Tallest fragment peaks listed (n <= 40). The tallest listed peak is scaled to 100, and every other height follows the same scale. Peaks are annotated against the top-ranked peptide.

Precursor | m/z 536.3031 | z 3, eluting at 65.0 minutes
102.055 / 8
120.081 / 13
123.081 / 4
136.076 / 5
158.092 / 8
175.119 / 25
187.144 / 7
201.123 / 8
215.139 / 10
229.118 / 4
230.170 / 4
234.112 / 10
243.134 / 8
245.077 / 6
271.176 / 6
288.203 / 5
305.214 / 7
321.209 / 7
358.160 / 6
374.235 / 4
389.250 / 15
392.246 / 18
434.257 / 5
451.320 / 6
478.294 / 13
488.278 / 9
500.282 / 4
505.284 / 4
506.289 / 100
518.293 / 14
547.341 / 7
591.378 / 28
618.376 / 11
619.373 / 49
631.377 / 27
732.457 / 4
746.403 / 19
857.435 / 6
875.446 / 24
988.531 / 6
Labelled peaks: 175.119 -> y1, 288.203 -> y2, 389.250 -> y3, 518.293 -> y4, 631.377 -> y5, 746.403 -> y6, 875.446 -> y7, 988.531 -> y8, 392.246 -> b1, 506.289 -> b2, 619.373 -> b3, 732.457 -> b4, 158.092 -> y1-NH3, 271.176 -> y2-NH3, 500.282 -> y4-H2O, 857.435 -> y7-H2O, 488.278 -> b2-H2O, 478.294 -> a2, 591.378 -> a3, 187.144 -> int. TL-CO, 201.123 -> int. DL-CO, 215.139 -> int. TL, 229.118 -> int. DL, 243.134 -> int. LE, 245.077 -> int. ED, 358.160 -> int. LED, 102.055 -> E immonium, 305.214 -> cleaved tag
Hits:
  [+304.2071]-SNILEDLETLR (0.99)
Chemical formula: C63[13C]7H120N16[15N]2O24
Monoisotopic mass: 1605.8898 Da
Precursor mass error: -1.5 ppm
Intensity explained: 84%
Bond coverage: 10 of 10
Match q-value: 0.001
Measured neutral mass: 1605.887 Da
Cleavage: one end was not made by the enzyme
Order not fixed by the main ion series: none

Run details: Sample: Homo sapiens. Sample details: strain: HEK293; material: cells; fraction: 8. Enzyme used for proteolysis: trypsin. Instrument: Q Exactive (fragmentation by HCD).